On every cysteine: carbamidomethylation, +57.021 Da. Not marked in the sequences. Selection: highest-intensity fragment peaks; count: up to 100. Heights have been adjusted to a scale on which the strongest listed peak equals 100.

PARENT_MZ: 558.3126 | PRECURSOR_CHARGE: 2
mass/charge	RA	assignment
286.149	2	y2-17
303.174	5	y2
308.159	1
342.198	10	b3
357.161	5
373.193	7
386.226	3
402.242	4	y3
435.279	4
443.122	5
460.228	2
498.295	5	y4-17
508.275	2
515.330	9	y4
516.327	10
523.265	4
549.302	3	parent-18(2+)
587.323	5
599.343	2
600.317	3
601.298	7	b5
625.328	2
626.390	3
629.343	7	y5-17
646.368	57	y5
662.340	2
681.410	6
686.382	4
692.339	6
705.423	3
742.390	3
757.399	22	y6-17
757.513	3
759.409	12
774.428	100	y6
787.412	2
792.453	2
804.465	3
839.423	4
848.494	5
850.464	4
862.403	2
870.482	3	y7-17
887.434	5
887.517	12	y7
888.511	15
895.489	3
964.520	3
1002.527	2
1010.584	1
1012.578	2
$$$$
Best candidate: DLIQMLVQR - 99%
Modifications: none
Molecular formula: C48H86N14O14S
Precursor mass error: -5.6 ppm
Matched intensity: 62%
Residues the ladder does not order: D1-L2, Q8-R9

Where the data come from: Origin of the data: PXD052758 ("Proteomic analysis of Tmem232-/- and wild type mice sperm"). The sample was obtained from Mus musculus. Experimental condition: material: sperm from caudal epididymis; time: 8 weeks old; multiplexed genotypes: Tmem232 knockout and wild type. Enzyme: trypsin. MS/MS acquired on timsTOF Pro. Multiply charged fragments may be listed at their singly charged m/z, since the data were charge-deconvoluted.